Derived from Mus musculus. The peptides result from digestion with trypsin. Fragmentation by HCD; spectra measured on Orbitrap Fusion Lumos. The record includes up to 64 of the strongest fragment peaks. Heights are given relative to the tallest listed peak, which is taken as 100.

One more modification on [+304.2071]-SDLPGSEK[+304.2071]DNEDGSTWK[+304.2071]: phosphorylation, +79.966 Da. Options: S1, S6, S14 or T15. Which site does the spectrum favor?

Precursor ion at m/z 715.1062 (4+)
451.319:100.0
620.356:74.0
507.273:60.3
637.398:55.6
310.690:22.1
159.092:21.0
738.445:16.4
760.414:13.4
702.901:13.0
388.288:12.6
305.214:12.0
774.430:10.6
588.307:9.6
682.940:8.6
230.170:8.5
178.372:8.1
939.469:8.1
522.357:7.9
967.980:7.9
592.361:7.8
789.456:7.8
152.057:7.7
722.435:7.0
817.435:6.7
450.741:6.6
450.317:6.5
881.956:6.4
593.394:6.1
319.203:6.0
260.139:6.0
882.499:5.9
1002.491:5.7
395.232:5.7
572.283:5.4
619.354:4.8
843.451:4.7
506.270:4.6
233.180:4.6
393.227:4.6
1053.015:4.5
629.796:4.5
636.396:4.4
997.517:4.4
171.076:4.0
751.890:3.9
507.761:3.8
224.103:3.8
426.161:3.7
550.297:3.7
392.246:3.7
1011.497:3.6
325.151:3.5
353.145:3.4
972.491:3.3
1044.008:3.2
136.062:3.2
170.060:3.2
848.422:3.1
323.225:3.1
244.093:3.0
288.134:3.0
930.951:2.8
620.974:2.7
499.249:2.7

There is a fit between b2 at 507.273, b3 at 620.356 and b5 at 774.430 and S6, and none between b2 at 507.273, b3 at 620.356 and b5 at 774.430 and S1. Ion(s) b8(2+) at 751.890, y5 at 882.499 and y6 at 997.517: match for S6, no match for S14. Supporting ion data: y3 at 738.445, y5 at 882.499 and y6 at 997.517. Fit: S6, not T15. Site = S6; peptide = [+304.2071]-SDLPGS[+79.9663]EK[+304.2071]DNEDGSTWK[+304.2071].

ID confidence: 0.99
Identified fragments: 451.319 = y1, 637.398 = y2, 319.203 = y2(2+), 738.445 = y3, 882.499 = y5, 997.517 = y6, 392.246 = b1, 507.273 = b2, 620.356 = b3, 774.430 = b5, 751.890 = b8(2+), 930.951 = b11(2+), 310.690 = y2-17(2+), 843.451 = b6-98, 972.491 = b7-98, 702.901 = b8-98(2+), 760.414 = b9-98(2+), 817.435 = b10-98(2+), 881.956 = b11-98(2+), 939.469 = b12-98(2+), 967.980 = b13-98(2+), 1011.497 = b14-98(2+), 592.361 = a3, 244.093 = internal NE, 260.139 = internal TW-28, 288.134 = internal TW, 159.092 = Imm-W, 305.214 = cleaved tag